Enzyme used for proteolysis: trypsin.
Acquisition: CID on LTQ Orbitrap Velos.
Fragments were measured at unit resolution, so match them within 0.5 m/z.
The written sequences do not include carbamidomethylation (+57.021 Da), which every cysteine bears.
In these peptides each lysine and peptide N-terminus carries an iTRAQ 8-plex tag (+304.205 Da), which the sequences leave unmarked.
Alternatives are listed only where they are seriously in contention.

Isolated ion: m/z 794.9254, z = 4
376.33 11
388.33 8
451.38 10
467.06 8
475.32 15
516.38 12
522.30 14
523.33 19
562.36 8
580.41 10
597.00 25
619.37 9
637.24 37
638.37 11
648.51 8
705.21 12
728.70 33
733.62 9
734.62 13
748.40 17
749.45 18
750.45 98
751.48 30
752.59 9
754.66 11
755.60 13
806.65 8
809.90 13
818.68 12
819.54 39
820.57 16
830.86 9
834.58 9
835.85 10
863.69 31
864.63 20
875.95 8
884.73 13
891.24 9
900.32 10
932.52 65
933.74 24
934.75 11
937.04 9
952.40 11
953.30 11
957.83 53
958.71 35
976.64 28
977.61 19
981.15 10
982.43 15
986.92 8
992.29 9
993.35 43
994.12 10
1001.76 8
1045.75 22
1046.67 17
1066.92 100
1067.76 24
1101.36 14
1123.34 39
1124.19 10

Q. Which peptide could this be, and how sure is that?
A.
1. AVSGEALLM[Oxidation]ADECTKLIIDEAFR, probability 99%

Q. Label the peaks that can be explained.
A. {"y15 2+": 1066.92, "y6": 750.45, "b7": 932.52, "y13 2+": 957.83, "y14 2+": 993.35, "b6": 819.54, "y16 2+": 1123.34, "y5": 637.24, "y7": 863.69, "y6 isotope": 751.48, "y8": 976.64, "b8": 1045.75, "y7 isotope": 864.63, "y8 isotope": 977.61, "b8 isotope": 1046.67, "b5": 748.40, "b6 isotope": 820.57, "b2": 475.32, "b15 2+": 1101.36, "y4": 522.30, "y9 2+": 705.21, "b12 2+": 754.66, "y5 isotope": 638.37, "b1": 376.33, "y11 2+": 835.85, "y12 2+": 900.32, "b13 2+": 834.58, "b4 or y5-H2O": 619.37, "b3": 562.36, "b7 2+": 467.06}